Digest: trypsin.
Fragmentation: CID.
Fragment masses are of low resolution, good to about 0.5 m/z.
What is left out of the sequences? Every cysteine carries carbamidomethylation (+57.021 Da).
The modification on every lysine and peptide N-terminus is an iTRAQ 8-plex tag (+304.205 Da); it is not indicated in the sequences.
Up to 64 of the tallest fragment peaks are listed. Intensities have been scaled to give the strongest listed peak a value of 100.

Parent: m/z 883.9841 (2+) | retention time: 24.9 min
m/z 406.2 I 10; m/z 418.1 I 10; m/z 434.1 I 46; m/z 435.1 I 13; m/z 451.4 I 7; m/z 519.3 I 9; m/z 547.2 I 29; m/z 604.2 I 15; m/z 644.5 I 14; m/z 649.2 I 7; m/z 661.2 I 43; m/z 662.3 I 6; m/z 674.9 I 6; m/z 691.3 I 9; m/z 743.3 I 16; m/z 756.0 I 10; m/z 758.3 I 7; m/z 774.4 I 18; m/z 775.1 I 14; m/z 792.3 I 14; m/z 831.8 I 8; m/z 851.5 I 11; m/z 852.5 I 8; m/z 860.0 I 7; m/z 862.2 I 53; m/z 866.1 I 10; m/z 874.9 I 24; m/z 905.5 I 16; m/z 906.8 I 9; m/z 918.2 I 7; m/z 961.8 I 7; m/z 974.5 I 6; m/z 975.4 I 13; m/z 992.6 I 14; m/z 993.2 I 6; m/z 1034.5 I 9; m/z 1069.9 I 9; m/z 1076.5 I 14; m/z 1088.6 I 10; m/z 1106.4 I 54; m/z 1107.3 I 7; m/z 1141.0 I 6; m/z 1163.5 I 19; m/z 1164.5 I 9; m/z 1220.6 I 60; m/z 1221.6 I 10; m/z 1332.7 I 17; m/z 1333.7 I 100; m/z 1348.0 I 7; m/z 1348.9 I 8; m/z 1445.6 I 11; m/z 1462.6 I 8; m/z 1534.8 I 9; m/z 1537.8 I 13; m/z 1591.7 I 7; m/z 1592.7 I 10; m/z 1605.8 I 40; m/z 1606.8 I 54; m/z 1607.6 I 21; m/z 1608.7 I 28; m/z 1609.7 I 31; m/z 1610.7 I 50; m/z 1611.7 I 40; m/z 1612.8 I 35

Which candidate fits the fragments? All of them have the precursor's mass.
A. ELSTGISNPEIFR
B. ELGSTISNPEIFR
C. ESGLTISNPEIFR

The answer is B. The matched b and y ions number 16 for A, 19 for B and 16 for C.

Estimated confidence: high
Annotated peaks:
a_1	406.2
y_3-NH3	418.1
b_1	434.1
a_2	519.3
b_2	547.2
b_3	604.2
y_5	661.2
y_5 M+1	662.3
b_4	691.3
y_6-NH3	758.3
b_5-H2O	774.4
y_6	775.1
b_5	792.3
y_7	862.2
precursor-H2O++	874.9
b_6	905.5
b_7-H2O	974.5
y_8	975.4
b_7	992.6
y_9	1076.5
b_8-H2O	1088.6
b_8	1106.4
b_8 M+1	1107.3
y_10	1163.5
y_10 M+1	1164.5
y_11	1220.6
y_11 M+1	1221.6
b_10	1332.7
y_12	1333.7
b_11	1445.6
b_12	1592.7